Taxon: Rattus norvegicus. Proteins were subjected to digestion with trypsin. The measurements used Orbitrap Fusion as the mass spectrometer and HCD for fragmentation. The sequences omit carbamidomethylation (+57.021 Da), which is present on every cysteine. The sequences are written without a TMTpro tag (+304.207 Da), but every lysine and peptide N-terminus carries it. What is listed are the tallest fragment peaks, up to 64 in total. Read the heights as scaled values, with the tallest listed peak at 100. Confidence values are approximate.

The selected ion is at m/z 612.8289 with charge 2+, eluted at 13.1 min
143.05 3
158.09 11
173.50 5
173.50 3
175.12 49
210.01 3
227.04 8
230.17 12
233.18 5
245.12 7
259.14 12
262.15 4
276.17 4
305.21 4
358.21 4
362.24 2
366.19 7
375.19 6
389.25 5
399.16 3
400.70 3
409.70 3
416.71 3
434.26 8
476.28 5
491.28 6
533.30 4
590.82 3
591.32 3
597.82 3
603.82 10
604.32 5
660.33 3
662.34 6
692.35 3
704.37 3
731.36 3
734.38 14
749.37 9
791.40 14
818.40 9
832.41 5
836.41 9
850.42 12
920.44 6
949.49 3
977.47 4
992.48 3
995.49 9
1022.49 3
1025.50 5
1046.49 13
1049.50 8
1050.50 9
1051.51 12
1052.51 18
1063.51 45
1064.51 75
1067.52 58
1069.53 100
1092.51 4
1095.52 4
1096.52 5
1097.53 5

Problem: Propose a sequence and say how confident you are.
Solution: ESGNGTLSR
Assignment confidence: very high

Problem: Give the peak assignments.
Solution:
  158.09 y1-NH3
  175.12 y1
  245.12 y2-NH3
  262.15 y2
  305.21 whole tag
  358.21 y3-NH3
  434.26 b1
  476.28 y4
  533.30 y5
  603.82 parent-H2O(2+)
  604.32 parent-NH3(2+)
  692.35 b4
  704.37 y7
  731.36 b5-H2O
  749.37 b5
  791.40 y8
  832.41 b6-H2O
  850.42 b6

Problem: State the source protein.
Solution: IQ motif and SEC7 domain-containing protein 1 (Iqsec1, A0A0G2JUG7), residues 895 to 903.

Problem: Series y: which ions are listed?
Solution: y1, y2, y4, y5, y7 and y8.